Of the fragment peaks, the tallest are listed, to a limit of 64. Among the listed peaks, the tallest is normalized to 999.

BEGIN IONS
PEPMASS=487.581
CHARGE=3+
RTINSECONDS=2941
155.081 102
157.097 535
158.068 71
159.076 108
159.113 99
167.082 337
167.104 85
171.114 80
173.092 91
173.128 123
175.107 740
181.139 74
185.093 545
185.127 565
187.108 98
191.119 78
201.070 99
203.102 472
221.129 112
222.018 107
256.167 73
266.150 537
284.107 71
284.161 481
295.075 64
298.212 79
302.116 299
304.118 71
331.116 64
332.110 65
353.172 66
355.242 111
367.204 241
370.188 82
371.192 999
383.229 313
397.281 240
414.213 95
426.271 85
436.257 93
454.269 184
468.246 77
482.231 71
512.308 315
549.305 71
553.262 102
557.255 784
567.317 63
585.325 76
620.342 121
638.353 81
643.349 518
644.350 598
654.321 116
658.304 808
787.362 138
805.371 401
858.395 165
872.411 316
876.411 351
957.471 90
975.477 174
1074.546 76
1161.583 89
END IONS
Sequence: TTPSVVAFTADGER[Label:13C(6)15N(4)]
Est. probability: 99%
Formula: C56[13C]6H99N13[15N]4O23
Calculated mass: 1459.7182 Da
Intensity explained: 60%
Bonds covered: 10 of 13
Species: Homo sapiens
Measured neutral mass: 1459.721 Da
Identified fragments:
- 185.127: y1
- 371.192: y3
- 557.255: y5
- 658.304: y6
- 805.371: y7
- 876.411: y8
- 975.477: y9
- 1074.546: y10
- 1161.583: y11
- 203.102: b2
- 585.325: b6
- 787.362: y7-H2O
- 858.395: y8-H2O
- 957.471: y9-H2O
- 185.093: b2-H2O
- 468.246: b5-H2O
- 567.317: b6-H2O
- 638.353: b7-H2O
- 175.107: a2
- 155.081: int TA-H2O
- 159.113: int SV-CO
- 171.114: int VA
- 173.092: int TA
- 187.108: int SV
- 266.150: int PSV-H2O
- 284.161: int PSV
- 383.229: int PSVV
- 454.269: int PSVVA

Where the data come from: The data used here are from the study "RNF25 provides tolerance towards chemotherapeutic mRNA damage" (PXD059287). The biological material was derived from Homo sapiens. The sample: strain: HAP1; material: cells; dose: 5 µM; time: 4 hours; extract: diGly (ubiquitin remnant) peptide enrichment. Protein cleavage by trypsin. MS instrument: Q Exactive Plus | fragmentation: HCD.